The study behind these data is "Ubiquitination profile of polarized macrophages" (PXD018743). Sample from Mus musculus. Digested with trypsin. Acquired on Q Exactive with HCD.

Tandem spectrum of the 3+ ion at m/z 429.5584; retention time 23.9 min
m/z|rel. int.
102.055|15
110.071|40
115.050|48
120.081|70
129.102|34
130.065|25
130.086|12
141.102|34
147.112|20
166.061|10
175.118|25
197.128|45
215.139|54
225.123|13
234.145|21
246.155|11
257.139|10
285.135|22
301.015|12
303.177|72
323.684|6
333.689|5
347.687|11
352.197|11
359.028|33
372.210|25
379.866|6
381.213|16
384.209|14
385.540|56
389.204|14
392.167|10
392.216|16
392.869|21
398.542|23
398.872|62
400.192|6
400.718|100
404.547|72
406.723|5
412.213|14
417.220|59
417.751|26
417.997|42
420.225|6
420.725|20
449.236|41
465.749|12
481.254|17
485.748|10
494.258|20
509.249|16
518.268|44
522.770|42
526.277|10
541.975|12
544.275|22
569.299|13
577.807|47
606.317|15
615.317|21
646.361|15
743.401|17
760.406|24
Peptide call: ELFHK(gg)TNGAR
Confidence: almost certain, 99%
Chemical formula: C55H87N19O17
Theoretical neutral mass: 1285.6527 Da
Precursor mass error: +0.5 ppm
Matched intensity: 33%
Cleavages seen: 8 of 9
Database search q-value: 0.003
Precursor neutral mass: 1285.653 Da
Ion assignments:
102.06  a1
110.07  Imm-H
120.08  Imm-F
175.12  y1
215.14  a2
225.12  b2-H2O
246.16  y2
303.18  y3
400.19  y4-NH3
417.22  y4
449.24  y7++
481.25  HK(gg)T internal
509.25  b4-H2O
518.27  y5
522.77  y8++
760.41  y6